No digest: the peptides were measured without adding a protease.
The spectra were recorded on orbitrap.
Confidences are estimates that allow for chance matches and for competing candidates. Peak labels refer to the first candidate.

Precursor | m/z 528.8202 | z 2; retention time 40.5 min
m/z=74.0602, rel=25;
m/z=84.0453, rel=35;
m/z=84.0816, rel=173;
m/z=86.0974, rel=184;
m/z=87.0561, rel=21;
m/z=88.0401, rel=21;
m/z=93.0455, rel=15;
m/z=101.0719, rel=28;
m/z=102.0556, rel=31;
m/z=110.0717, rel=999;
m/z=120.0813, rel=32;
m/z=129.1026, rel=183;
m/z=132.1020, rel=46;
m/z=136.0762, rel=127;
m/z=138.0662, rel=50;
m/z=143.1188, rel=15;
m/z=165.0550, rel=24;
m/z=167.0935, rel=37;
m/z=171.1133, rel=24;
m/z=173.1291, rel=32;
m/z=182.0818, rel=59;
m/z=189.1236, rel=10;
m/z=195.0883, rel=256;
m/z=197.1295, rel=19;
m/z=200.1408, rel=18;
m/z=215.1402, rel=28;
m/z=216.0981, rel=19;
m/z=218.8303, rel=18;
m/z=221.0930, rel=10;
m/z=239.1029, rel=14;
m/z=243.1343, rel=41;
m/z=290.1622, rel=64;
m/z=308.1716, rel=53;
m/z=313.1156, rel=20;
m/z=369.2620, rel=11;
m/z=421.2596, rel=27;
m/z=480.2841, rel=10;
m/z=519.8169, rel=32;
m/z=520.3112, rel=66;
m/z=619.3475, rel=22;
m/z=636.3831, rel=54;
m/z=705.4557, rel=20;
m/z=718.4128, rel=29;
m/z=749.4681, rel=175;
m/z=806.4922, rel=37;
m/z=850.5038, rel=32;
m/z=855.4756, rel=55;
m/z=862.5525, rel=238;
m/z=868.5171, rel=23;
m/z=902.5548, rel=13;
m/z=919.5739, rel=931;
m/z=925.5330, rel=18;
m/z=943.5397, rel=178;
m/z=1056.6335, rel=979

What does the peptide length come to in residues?
Residues: 9.

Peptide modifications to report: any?
Modifications to report: none.

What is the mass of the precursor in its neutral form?
1055.626 Da, calculated as (m/z − 1.00728) × 2.

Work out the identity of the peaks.
y(1)	132.10
y(2)	189.12
y(4)	480.28
y(5)	636.38
y(6)	749.47
y(7)	862.55
y(8)	919.57
b(2)	195.09
b(3)	308.17
b(4)	421.26
b(6)	705.46
b(7)	868.52
b(8)	925.53
y(2)-H2O	171.11
y(8)-NH3	902.55
b(3)-H2O	290.16
b(7)-H2O	850.50
a(2)	167.09
prec-H2O++	519.82
prec-NH3++	520.31
prec	1056.63
int(YG)	221.09
imm. K-NH3	84.08
imm. L/I	86.10
imm. H	110.07
imm. Y	136.08

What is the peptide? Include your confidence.
HGLIRKYGL (very strong, 99%)

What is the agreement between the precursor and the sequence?
Compared with the calculated m/z (528.8193), the error amounts to +1.7 ppm.